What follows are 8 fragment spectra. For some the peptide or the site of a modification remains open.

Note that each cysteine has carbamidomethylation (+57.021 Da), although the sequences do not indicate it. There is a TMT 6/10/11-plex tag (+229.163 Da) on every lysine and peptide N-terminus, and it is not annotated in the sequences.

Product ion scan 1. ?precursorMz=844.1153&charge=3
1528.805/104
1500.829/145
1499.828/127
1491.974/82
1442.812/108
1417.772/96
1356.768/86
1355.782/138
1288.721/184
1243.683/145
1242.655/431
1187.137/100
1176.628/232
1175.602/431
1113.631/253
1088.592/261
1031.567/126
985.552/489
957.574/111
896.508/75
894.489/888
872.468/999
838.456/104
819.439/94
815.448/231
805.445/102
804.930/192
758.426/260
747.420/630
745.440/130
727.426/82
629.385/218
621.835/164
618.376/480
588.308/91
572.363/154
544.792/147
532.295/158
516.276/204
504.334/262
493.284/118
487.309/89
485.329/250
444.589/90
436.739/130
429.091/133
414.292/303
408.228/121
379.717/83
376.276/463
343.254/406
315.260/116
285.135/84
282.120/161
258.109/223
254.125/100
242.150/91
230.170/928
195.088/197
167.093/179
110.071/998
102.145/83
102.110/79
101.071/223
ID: LAASGEGGLQELSGHFENQK
How sure: 99%
Close rivals: none in contention
Monoisotopic mass: 2529.3229 Da | Precursor mass error: +0.5 ppm | Bonds covered: 18 of 19
Fragment assignments: imm Q = 101.071; imm H = 110.071; GH-CO internal = 167.093; GH internal = 195.088; whole tag = 230.170; LQ internal = 242.150; QE internal = 258.109; SGH internal = 282.120; HF internal = 285.135; a1 = 315.260; b1 = 343.254; y1 = 376.276; b2 = 414.292; b3 = 485.329; y2-NH3 = 487.309; y2 = 504.334; y6++ = 516.276; y7++ = 544.792; b4 = 572.363; y8++ = 588.308; y3 = 618.376; b5 = 629.385; y4 = 747.420; b6 = 758.426; b7 = 815.448; b8 = 872.468; y5 = 894.489; b9 = 985.552; y8 = 1175.602; b11 = 1242.655

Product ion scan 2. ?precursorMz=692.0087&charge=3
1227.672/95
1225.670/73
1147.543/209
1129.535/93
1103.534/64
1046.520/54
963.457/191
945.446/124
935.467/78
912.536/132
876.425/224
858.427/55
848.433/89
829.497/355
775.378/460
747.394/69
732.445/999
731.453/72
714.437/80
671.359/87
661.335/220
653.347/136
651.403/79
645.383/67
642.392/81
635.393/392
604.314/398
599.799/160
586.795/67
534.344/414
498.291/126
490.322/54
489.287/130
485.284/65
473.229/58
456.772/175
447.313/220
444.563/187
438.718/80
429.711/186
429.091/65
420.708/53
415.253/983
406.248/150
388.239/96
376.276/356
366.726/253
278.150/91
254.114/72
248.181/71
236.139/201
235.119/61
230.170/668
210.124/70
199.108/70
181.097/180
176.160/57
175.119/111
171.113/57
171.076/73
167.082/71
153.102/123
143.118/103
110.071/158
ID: SATDGNTSTT(+79.97)PPTSAK
How sure: 95%
Close rivals: none in contention
Monoisotopic mass: 2073.0033 Da | Precursor mass error: +0.5 ppm | Bonds covered: 13 of 15
Fragment assignments: PT-CO internal = 171.113; PT-H2O internal = 181.097; PT internal = 199.108; whole tag = 230.170; y5++ = 366.726; y1 = 376.276; b2 = 388.239; y6-H2O++ = 406.248; y6++ = 415.253; y2 = 447.313; y7-H3PO4++ = 456.772; b3 = 489.287; y3 = 534.344; y9++ = 599.799; b4 = 604.314; y4 = 635.393; b5 = 661.335; y5-H2O = 714.437; y5 = 732.445; b6 = 775.378; y6 = 829.497; a7 = 848.433; b7 = 876.425; y7-H3PO4 = 912.536; a8 = 935.467; b8-H2O = 945.446; b8 = 963.457; b10-H3PO4 = 1147.543

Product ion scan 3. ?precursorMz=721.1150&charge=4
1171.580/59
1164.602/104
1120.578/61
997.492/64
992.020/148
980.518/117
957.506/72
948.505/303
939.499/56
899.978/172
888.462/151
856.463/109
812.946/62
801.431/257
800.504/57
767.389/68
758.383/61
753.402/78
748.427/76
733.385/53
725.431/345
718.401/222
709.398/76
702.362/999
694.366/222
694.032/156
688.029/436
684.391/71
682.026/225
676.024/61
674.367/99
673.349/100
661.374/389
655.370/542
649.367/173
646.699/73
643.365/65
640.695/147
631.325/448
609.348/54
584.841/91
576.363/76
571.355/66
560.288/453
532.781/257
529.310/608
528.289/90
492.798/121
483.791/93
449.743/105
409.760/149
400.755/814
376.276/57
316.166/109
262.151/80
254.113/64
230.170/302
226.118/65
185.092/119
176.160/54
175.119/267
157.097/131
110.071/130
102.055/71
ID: SQDAAVSPSSEQSEKS(+79.97)PGPIVSR
How sure: 95%
Close rivals: SQDAAVSPSSEQS(+79.97)EKSPGPIVSR (5%)
The fragments leave the site open.
Monoisotopic mass: 2880.4272 Da | Precursor mass error: +1.3 ppm | Bonds covered: 10 of 22
Fragment assignments (top candidate): imm E = 102.055; y1 = 175.119; whole tag = 230.170; y2 = 262.151; b3 = 560.288; y5 = 571.355; y9-H3PO4++ = 576.363; b4 = 631.325; a5 = 674.367; y11-H3PO4++ = 684.391; b5 = 702.362; y7 = 725.431; y11++ = 733.385; y12-H3PO4++ = 748.427; b6 = 801.431; y13-H3PO4++ = 812.946; y14-H3PO4++ = 856.463; b7 = 888.462; y15-H3PO4++ = 899.978; y16-H3PO4++ = 948.505; y17-H3PO4++ = 992.020; y16++ = 997.492

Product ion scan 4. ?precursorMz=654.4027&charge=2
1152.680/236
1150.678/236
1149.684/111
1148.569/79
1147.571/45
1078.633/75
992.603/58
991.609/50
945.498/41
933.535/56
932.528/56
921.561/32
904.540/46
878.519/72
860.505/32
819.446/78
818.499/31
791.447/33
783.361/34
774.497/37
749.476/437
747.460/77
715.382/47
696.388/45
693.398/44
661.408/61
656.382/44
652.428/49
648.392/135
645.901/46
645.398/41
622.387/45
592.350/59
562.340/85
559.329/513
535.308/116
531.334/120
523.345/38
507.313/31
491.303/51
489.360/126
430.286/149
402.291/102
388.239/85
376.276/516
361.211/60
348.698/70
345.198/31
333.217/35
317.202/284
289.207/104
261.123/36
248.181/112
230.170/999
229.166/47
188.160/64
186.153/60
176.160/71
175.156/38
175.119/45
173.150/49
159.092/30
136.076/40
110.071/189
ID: SIEPYLK
How sure: 99%
Close rivals: none in contention
Monoisotopic mass: 1306.7902 Da | Precursor mass error: +0.5 ppm | Bonds covered: 6 of 6
Fragment assignments: imm Y = 136.076; whole tag = 230.170; PY internal = 261.123; a1 = 289.207; b1 = 317.202; y1 = 376.276; a2 = 402.291; b2 = 430.286; y2 = 489.360; a3 = 531.334; b3 = 559.329; prec-H2O++ = 645.398; prec-H2O++ isotope = 645.901; y3 = 652.428; b4 = 656.382; y4 = 749.476; a5 = 791.447; b5 = 819.446; y5-H2O = 860.505; y5 = 878.519; a6 = 904.540; b6 = 932.528; b6 isotope = 933.535; y6 = 991.609; y6 isotope = 992.603

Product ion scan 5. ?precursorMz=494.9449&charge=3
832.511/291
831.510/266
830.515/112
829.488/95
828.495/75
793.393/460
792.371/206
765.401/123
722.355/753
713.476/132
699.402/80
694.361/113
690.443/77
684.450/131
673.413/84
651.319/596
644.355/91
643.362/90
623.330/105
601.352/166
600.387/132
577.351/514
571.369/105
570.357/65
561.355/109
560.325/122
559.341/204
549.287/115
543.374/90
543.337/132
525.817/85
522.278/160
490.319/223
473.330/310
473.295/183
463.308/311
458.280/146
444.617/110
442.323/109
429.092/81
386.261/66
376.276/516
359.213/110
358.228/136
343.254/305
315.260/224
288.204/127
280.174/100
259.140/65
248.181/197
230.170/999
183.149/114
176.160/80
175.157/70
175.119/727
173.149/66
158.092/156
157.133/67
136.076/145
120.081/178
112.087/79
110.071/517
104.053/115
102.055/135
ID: EYEAALNSK
How sure: 99%
Close rivals: none in contention
Monoisotopic mass: 1481.8132 Da | Precursor mass error: -0.2 ppm | Bonds covered: 8 of 8
Fragment assignments: imm E = 102.055; imm Y = 136.076; whole tag = 230.170; y3-H2O++ = 280.174; b1 = 359.213; y1 = 376.276; y2 = 463.308; b2 = 522.278; y3-H2O = 559.341; y3-NH3 = 560.325; y3 = 577.351; a3 = 623.330; b3 = 651.319; y4-NH3 = 673.413; a4 = 694.361; b4 = 722.355; a5 = 765.401; b5 = 793.393; y6 = 832.511

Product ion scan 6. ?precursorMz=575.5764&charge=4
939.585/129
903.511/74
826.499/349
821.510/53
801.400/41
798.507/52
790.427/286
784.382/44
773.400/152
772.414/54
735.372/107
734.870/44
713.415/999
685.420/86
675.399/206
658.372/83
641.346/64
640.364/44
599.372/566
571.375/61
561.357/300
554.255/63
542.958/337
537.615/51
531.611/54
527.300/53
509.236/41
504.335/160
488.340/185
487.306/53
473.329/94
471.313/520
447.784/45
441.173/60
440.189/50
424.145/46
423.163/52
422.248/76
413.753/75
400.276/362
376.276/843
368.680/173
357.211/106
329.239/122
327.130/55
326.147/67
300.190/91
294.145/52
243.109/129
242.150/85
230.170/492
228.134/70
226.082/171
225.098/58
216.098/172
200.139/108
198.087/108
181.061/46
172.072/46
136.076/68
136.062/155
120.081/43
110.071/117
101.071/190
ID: VAAQNLIQNTNIDNGQK
How sure: 99%
Close rivals: none in contention
Monoisotopic mass: 2298.2698 Da | Precursor mass error: +2.9 ppm | Bonds covered: 13 of 16
Fragment assignments: imm Q = 101.071; NG internal = 172.072; NT-H2O internal = 198.087; NL-CO internal = 200.139; NT internal = 216.098; NL internal = 228.134; whole tag = 230.170; IQ internal = 242.150; QN internal = 243.109; b1 = 329.239; y1 = 376.276; b2 = 400.276; b3 = 471.313; y2-NH3 = 487.306; y2 = 504.335; y3 = 561.357; a4 = 571.375; b4 = 599.372; y4-NH3 = 658.372; y4 = 675.399; a5 = 685.420; b5 = 713.415; y5-H2O = 772.414; y5-NH3 = 773.400; y5 = 790.427; a6 = 798.507; b6 = 826.499; y6 = 903.511; b7 = 939.585

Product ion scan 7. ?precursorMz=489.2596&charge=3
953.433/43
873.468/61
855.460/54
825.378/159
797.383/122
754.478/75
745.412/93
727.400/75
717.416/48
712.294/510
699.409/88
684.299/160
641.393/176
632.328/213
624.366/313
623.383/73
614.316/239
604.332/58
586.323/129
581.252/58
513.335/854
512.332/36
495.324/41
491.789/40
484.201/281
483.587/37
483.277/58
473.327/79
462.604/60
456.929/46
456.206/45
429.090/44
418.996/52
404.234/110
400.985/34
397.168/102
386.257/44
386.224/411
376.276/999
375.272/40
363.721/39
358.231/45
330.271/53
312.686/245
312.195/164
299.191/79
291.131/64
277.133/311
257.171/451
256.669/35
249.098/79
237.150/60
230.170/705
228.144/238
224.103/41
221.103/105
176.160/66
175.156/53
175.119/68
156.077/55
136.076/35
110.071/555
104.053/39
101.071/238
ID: S(+79.97)SPMLQHK
How sure: 90%
Close rivals: SS(+79.97)PMLQHK (10%)
The fragments leave the site open.
Monoisotopic mass: 1464.7566 Da | Precursor mass error: +0.3 ppm | Bonds covered: 7 of 7
Fragment assignments (top candidate): imm Q = 101.071; imm M = 104.053; imm H = 110.071; whole tag = 230.170; y2++ = 257.171; y3-NH3++ = 312.686; y1 = 376.276; b2-H3PO4 = 386.224; b1 = 397.168; a2 = 456.206; b3-H3PO4 = 483.277; prec-NH3+++ = 483.587; b2 = 484.201; y6++ = 491.789; y2-H2O = 495.324; y2 = 513.335; b3 = 581.252; b4-H3PO4 = 614.316; y3-H2O = 623.383; y3-NH3 = 624.366; y3 = 641.393; a4 = 684.299; b4 = 712.294; b5-H3PO4 = 727.400; y4 = 754.478; a5 = 797.383; b5 = 825.378; b6-H3PO4 = 855.460; b6 = 953.433

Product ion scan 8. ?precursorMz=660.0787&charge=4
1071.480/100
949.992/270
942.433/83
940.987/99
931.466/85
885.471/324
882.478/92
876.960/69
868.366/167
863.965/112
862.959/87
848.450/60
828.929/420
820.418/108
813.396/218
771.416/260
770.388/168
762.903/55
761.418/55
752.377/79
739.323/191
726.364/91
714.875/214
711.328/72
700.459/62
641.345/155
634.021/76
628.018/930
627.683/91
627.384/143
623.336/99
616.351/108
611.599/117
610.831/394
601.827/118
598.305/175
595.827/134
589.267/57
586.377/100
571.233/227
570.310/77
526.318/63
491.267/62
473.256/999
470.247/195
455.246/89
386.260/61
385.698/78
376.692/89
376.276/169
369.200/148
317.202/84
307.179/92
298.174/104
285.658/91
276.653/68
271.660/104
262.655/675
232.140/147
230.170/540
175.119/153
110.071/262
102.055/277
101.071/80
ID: SSS(+79.97)PAELDLKEESQQTHGR
How sure: 60%
Close rivals: SS(+79.97)SPAELDLKEESQQTHGR (40%)
The fragments leave the site open.
Fragment assignments (top candidate): imm Q = 101.071; imm E = 102.055; imm H = 110.071; y1 = 175.119; whole tag = 230.170; y2 = 232.140; b1 = 317.202; y3 = 369.200; y4 = 470.247; b3-H3PO4 = 473.256; b4-H3PO4 = 570.310; b3 = 571.233; DLK internal = 586.377; y5 = 598.305; KEE internal = 616.351; b5-H3PO4 = 641.345; a5 = 711.328; y10++ = 714.875; y6 = 726.364; b5 = 739.323; y11-NH3++ = 762.903; b6-H3PO4 = 770.388; y11++ = 771.416; y7 = 813.396; y12-NH3++ = 820.418; y12++ = 828.929; b12-H3PO4++ = 863.965; b6 = 868.366; y13-NH3++ = 876.960; y13++ = 885.471; y14-H2O++ = 940.987; y8 = 942.433; y14++ = 949.992; y9 = 1071.480

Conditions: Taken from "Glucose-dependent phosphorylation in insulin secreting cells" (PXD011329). Species: Rattus norvegicus. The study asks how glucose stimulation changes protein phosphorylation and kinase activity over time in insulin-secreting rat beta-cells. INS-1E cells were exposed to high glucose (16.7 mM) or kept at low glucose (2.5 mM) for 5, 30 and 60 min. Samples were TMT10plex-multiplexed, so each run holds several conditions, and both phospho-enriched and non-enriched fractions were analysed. Proteolytic enzyme: trypsin. The spectra were recorded on LTQ Orbitrap Elite.